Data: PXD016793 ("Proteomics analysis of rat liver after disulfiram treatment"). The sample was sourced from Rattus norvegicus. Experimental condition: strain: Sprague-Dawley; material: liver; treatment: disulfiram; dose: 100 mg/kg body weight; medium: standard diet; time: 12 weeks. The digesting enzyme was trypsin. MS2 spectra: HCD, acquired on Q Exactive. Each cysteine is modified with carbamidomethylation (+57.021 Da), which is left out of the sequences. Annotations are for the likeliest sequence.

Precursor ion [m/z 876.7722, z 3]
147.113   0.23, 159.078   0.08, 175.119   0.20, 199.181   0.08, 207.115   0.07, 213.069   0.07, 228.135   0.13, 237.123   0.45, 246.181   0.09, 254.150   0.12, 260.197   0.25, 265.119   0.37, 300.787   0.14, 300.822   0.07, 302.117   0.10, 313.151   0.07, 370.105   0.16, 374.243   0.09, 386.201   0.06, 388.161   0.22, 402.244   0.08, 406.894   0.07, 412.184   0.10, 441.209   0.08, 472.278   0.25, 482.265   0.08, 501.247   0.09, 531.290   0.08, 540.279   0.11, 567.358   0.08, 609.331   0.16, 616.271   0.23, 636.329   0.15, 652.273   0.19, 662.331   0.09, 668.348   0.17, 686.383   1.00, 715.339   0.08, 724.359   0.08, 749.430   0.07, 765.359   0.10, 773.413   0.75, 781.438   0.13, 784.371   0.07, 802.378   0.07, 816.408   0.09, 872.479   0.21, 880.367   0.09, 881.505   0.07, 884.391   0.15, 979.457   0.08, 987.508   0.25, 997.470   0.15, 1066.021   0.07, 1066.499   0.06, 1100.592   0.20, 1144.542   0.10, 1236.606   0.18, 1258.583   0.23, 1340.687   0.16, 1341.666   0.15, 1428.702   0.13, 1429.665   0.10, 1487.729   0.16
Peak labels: y1 147.113, y2 260.197, y4 472.278, y5 609.331, y6 724.359, y7 884.391, y8 997.470, y9 1144.542, y10 1258.583, y12 1428.702, b2 159.078, b4 386.201, b7 749.430, b12^2 636.329, b15^2 816.408, y8-H2O 979.457, b3-H2O 254.150, b5-NH3 482.265
Best match: GTLNIIHGQHEAVNFICDHPDIK
Match confidence: 99%
Close rivals: none found
Theoretical neutral mass: 2627.2915 Da
Explained intensity: 25%
Protein match: Methylmalonate-semialdehyde/malonate-semialdehyde dehydrogenase [acylating], mitochondrial (Aldh6a1, Q02253)
Protein's organism: Rattus norvegicus
Observed mass: 2627.295 Da
Residues whose order the peaks leave open: G1-T2, L3-N4, I5-H7, G8-E11, P20-D21